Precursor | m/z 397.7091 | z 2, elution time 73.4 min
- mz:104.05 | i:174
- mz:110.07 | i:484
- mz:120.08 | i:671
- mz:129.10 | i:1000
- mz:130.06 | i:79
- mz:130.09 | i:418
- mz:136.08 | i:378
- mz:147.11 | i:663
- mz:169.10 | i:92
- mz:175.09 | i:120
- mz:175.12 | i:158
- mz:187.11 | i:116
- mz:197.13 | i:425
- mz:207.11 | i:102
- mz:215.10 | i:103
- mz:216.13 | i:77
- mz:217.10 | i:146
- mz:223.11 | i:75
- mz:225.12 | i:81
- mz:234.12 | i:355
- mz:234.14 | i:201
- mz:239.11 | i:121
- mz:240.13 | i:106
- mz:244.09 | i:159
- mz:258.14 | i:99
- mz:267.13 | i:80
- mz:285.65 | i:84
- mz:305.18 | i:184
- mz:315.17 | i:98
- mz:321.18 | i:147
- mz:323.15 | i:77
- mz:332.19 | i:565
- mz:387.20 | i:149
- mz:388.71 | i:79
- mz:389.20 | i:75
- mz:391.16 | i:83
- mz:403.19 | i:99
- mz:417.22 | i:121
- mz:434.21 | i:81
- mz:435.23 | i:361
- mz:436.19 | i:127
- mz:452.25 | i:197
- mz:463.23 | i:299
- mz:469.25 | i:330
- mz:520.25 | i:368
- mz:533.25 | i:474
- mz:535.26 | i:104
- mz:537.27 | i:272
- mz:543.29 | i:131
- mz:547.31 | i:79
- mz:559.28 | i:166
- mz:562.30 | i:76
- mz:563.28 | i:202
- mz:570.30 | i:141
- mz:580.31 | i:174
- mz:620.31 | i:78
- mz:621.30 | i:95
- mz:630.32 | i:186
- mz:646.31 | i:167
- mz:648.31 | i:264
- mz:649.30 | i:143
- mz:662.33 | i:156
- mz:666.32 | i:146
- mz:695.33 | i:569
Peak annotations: imm F at 120.08, y1-H2O at 129.10, y1-NH3 at 130.09, y1 at 147.11, a2 at 187.11, b2 at 215.10, y2-H2O at 216.13, y2 at 234.14, y3 at 305.18, a3 at 315.17, p-NH3²⁺ at 389.20, DQF internal at 391.16, y4 at 452.25, y5-H2O at 562.30, y5-NH3 at 563.28, y5 at 580.31, y6 at 695.33
Call: VDQFASK 80% or other 20%
Further peaks fit a co-eluting peptide: (-17.03)-QLTHGQK (2+), giving b2 at 225.12, y3 at 332.19, b4 at 463.23, y4 at 469.25, b5 at 520.25, y5 at 570.30, b6 at 648.31

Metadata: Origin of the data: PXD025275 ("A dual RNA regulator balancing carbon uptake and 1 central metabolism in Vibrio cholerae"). The sample was obtained from Vibrio cholerae O1 biovar El Tor str. N16961. Co-immunoprecipitation proteomics to identify proteins binding the small protein VcdP in Vibrio cholerae. Wild-type cells carrying an empty vector control or a SPA-tagged VcdP over-expression plasmid were pulled down with anti-FLAG antibody, in three replicates each. Recorded for this sample: material: cell lysate immunoprecipitate; genotype: wild type with SPA-tagged vcdP over-expression plasmid; treatment: anti-FLAG pull-down; medium: LB; time: mid-log phase. Protease: trypsin. Note that the data were acquired on Q Exactive Plus with HCD fragmentation.